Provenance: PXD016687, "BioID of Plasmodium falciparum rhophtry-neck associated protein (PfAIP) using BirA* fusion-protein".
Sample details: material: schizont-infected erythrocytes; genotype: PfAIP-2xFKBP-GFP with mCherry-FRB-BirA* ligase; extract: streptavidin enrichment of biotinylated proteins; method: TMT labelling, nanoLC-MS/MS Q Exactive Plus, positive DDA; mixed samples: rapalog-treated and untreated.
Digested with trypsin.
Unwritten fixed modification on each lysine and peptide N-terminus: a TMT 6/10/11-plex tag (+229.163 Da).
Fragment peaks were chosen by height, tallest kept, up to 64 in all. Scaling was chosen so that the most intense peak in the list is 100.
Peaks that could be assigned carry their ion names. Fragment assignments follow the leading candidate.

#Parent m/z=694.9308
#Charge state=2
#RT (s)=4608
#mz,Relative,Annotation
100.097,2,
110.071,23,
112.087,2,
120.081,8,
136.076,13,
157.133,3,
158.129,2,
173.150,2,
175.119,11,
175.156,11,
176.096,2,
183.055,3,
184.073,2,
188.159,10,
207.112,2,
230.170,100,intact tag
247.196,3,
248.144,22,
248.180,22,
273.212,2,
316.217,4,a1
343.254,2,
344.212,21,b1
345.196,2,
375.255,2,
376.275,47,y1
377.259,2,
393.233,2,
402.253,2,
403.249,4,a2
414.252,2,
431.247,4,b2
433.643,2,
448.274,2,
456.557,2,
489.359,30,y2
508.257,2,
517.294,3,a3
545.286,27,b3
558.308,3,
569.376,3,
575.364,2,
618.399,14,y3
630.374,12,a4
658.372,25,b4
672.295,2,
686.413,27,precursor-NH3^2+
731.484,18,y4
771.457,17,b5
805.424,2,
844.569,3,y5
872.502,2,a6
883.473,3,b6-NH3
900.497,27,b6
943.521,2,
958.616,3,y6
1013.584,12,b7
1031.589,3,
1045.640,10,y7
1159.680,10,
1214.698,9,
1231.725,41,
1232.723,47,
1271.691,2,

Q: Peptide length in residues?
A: 8 amino acid residues.

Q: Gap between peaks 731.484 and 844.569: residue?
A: The step is 113.085; leucine or isoleucine (L/I) has residue mass 113.084 and matches it.

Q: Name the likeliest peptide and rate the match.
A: NSNILELK
Match confidence: 0.99
Also possible: none

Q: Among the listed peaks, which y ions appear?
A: y1, y2, y3, y4, y5, y6 and y7.